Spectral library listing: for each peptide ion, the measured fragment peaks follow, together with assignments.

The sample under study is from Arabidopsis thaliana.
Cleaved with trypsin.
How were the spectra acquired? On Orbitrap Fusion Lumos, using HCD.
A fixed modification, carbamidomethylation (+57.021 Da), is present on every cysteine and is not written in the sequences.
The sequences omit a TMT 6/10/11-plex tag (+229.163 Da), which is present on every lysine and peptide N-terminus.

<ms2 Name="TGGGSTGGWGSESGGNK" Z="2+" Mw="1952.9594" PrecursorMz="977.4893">
<mz>230.171 1796.844 691.396 964.491 968.484 376.277 178.316 962.491 1264.613 178.306 604.363 804.408 1150.574 990.489 1263.580 331.219 1795.843 1134.541 589.317 547.342 1623.758 955.477 907.469 690.365 303.223 1596.706 820.438 1724.807 502.283 561.321 1579.687 1047.509 1365.671 662.369 747.387 946.477 388.240 445.262 490.320 1578.697 176.160 1350.611 1106.540 1207.592 1235.591 1778.823 188.160 1781.830 1407.633 777.484 954.982 960.559 776.411 173.150 969.467 313.245 175.156 1509.709 287.192 248.182 1322.621 1566.739 959.981 672.360</mz>
<relInt>100 39 33 33 31 28 24 23 22 22 19 19 16 16 16 15 15 14 14 14 14 13 13 12 12 12 11 11 11 10 9 9 9 9 9 9 9 9 8 8 8 7 7 7 6 6 6 6 6 5 5 5 5 5 5 4 4 4 4 4 4 4 4 4</relInt>
<ann>"whole tag" "" "y5" "y8" "precursor-H2O²⁺" "y1" "" "a9" "y11" "" "y4" "b8" "y9" "b9" "b12" "b1" "" "b11" "b5" "y3" "y16" "" "y7" "b6" "a1" "" "y6" "" "b4" "a5" "b16 isotope" "b10" "y12" "a6" "b7" "y8-H2O" "b2" "b3" "y2" "b16" "" "b13" "a11" "y10" "a12" "" "" "" "b14" "" "" "" "a8" "" "" "" "" "y14" "" "" "a13" "y15" "" "b6-H2O"</ann>
</ms2>
Certainty: 99%

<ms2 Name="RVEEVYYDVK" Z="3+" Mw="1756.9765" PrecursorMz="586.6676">
<mz>642.329 590.372 475.346 376.277 136.076 372.217 753.436 503.283 230.171 390.235 800.935 421.752 489.286 358.220 842.495 1005.559 743.426 407.754 916.499 726.400 825.469 333.693 1283.647 666.379 577.349 178.308 473.257 424.252 779.463 264.135 800.435 478.769 559.321 977.563 584.816 307.696 570.818 910.505 1015.566 580.664 553.296 299.140 1014.564 398.247 293.698 814.502 478.266 988.532 473.329 597.357 110.071 479.179 735.425 264.102 593.320 376.237 319.696 133.061 343.255 734.420 447.276 389.734 149.023 661.393</mz>
<relInt>100 92 92 85 75 65 64 62 44 44 43 39 38 33 32 30 30 29 28 27 25 24 24 24 23 22 20 19 18 18 18 17 16 15 15 15 13 12 12 11 10 10 10 10 9 9 9 9 8 8 8 7 7 6 6 6 6 6 6 6 6 6 6 6</relInt>
<ann>"b8²⁺" "y3" "y2" "y1" "imm(Y)" "b4²⁺" "y4" "b6²⁺" "whole tag" "" "" "b5²⁺" "" "" "b5" "b6" "b4" "" "y5" "b4-NH3" "b5-NH3" "" "b8" "" "" "" "" "" "" "" "" "" "" "a6" "b7²⁺" "b3²⁺" "" "" "y6" "precursor-H2O³⁺" "" "" "" "" "" "a5" "" "b6-NH3" "" "b3-NH3" "" "" "y4-H2O" "" "" "" "" "" "" "" "" "" "" ""</ann>
</ms2>
Certainty: 99%